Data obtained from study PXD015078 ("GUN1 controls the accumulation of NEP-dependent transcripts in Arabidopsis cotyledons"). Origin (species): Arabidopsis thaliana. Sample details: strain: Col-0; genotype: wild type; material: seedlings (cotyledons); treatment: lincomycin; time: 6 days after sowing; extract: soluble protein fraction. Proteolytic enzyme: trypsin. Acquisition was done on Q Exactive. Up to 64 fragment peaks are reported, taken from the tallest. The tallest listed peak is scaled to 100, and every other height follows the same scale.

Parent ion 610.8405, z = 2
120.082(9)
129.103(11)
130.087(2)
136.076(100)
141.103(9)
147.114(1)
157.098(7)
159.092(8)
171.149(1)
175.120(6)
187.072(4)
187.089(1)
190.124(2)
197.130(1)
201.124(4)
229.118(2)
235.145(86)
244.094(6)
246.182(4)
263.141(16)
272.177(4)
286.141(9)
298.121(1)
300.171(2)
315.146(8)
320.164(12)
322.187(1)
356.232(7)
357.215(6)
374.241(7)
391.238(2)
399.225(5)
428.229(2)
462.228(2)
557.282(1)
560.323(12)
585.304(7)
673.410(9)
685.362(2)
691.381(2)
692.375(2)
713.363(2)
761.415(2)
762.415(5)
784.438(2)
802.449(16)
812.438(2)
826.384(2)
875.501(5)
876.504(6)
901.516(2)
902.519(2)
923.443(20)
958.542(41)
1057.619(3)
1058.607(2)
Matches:
1) YVGVELWQVK: 0.99
Formula: C59H89N13O15; Calculated monoisotopic mass: 1219.6601 Da; Precursor mass error: +5.2 ppm; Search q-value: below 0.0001; Measured neutral mass: 1219.666 Da
Fragment matches: y1-H2O = 129.103, y1-NH3 = 130.087, immonium Y = 136.076, y1 = 147.114, int(VG) = 157.098, immonium W = 159.092, int(VE-CO) = 201.124, int(VE) = 229.118, a2 = 235.145, y2 = 246.182, b2 = 263.141, int(LW-CO) = 272.177, int(GVE) = 286.141, int(LW) = 300.171, int(WQ) = 315.146, b3 = 320.164, y3-H2O = 356.232, y3-NH3 = 357.215, y3 = 374.241, int(GVEL) = 399.225, int(LWQ) = 428.229, y4 = 560.323, y5 = 673.410, y6-H2O = 784.438, y6 = 802.449, y7 = 901.516, y7 13C = 902.519, y8 = 958.542, y9 = 1057.619